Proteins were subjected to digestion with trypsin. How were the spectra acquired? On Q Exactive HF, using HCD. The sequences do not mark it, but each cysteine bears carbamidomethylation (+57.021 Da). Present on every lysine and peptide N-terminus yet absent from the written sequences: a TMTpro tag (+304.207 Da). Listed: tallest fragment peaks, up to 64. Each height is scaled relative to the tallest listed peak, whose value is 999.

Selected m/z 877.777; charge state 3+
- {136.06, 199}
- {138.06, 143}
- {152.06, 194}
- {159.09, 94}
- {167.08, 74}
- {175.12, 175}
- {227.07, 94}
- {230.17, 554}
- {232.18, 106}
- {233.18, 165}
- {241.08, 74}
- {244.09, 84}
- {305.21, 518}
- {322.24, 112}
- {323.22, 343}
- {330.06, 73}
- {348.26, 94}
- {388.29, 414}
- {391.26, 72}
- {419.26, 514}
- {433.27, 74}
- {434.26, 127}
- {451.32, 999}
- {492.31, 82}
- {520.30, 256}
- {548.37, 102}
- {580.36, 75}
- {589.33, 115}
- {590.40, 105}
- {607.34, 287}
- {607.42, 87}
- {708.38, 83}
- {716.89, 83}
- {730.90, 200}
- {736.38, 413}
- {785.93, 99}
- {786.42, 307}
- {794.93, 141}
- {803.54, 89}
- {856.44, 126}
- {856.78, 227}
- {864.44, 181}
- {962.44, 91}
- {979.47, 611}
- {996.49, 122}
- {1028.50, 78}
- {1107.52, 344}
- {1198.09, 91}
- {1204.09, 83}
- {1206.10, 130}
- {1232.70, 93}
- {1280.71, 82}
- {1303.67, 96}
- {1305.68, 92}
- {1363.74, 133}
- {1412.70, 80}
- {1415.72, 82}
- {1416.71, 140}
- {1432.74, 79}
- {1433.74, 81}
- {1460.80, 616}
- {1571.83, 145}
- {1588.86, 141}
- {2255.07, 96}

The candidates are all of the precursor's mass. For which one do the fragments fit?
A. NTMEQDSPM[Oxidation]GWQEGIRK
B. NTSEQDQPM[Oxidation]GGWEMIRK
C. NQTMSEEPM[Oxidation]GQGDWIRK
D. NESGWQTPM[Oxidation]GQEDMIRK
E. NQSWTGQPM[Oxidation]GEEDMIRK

B; NTSEQDQPM[Oxidation]GGWEMIRK. Matched b and y ions by option: 4 for A, 10 for B, 3 for C, 5 for D and 3 for E.

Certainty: highly likely, 95%
Assignments: y1 (451.32), y10-CH4SO (1460.80), b6 (979.47), cleaved tag (305.21), b1 (419.26), b4 (736.38), b7 (1107.52), b3 (607.34), b2 (520.30), p-CH4SO+++ isotope (856.78), b5 (864.44), y11-CH4SO (1588.86), y9-CH4SO (1363.74), p-CH4SO+++ (856.44), b3-H2O (589.33), y2-NH3 (590.40), imm W (159.09), b6-NH3 (962.44), y2 (607.42), a4 (708.38), a2 (492.31), y8 (1280.71), a1 (391.26)